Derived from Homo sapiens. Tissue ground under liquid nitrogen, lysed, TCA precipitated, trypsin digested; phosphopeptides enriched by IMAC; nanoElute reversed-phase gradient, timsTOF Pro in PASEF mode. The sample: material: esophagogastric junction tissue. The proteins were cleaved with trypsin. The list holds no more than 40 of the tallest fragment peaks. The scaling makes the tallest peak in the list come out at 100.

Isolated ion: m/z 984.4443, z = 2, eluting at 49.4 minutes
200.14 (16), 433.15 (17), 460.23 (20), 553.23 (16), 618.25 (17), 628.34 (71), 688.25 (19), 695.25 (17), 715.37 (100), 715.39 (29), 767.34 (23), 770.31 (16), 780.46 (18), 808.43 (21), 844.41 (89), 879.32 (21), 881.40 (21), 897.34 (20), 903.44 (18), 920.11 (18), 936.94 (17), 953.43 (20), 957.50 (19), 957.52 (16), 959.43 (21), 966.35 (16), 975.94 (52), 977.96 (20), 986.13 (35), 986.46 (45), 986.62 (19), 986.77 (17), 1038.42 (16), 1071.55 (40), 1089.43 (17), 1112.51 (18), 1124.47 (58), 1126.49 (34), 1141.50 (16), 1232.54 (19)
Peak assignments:
433.15  int ETSD
628.34  y5
715.37  y6
844.41  y7
879.32  b8-H2O
881.40  y15-H2O++
897.34  b8
957.50  y8
975.94  precursor-NH3++
1071.55  y9
1124.47  b10
Best hit: STETSDFENIESPLNER (90%)
Calculated monoisotopic mass: 1966.8756 Da
Precursor mass error: -0.8 ppm
Explained intensity: 46%
Source protein: Ubiquitin carboxyl-terminal hydrolase 47 (USP47, Q96K76)
Taxon: Homo sapiens